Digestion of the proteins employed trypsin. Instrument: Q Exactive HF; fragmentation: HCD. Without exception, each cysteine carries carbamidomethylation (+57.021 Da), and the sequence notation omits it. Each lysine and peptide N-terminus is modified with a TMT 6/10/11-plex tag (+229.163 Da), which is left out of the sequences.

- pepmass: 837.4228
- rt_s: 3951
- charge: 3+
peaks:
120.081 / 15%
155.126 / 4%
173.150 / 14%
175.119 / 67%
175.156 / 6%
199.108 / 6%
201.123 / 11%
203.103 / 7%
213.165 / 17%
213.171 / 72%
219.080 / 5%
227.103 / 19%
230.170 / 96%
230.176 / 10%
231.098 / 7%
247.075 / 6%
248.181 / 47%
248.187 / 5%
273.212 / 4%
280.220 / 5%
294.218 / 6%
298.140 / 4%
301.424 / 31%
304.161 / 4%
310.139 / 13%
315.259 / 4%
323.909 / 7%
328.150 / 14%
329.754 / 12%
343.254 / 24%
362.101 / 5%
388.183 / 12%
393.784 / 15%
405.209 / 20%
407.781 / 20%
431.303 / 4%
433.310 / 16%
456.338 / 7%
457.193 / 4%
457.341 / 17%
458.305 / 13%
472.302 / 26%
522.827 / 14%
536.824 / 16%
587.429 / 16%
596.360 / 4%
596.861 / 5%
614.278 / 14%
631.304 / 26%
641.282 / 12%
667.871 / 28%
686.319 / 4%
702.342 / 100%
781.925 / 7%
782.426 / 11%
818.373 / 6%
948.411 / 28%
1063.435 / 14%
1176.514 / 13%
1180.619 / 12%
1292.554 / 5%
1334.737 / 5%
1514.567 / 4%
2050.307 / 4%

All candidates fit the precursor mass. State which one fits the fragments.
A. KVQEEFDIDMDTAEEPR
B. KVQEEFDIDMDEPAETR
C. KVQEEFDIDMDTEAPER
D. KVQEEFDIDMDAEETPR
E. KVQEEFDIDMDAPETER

The answer is E. Matches (b and y ions) = 13 for A, 14 for B, 14 for C, 14 for D and 16 for E.

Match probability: 0.99
Annotated peaks:
| m/z | ion |
|---|---|
| 175.119 | y1 |
| 304.161 | y2 |
| 405.209 | y3 |
| 631.304 | y5 |
| 702.342 | y6 |
| 948.411 | y8 |
| 1063.435 | y9 |
| 1176.514 | y10 |
| 587.429 | b1 |
| 294.218 | b1++ |
| 407.781 | b3++ |
| 472.302 | b4++ |
| 536.824 | b5++ |
| 1334.737 | b7 |
| 667.871 | b7++ |
| 781.925 | b9++ |
| 388.183 | y3-NH3 |
| 614.278 | y5-NH3 |
| 199.108 | int. PE-CO |
| 203.103 | int. ET-CO |
| 219.080 | int. DM-CO |
| 227.103 | int. PE |
| 231.098 | int. ET |
| 247.075 | int. DM |
| 298.140 | int. APE |
| 310.139 | int. PET-H2O |
| 328.150 | int. PET |
| 362.101 | int. DMD |
| 457.193 | int. PETE |
| 120.081 | immonium F |
| 230.170 | whole tag |
| 782.426 | b9++ isotope |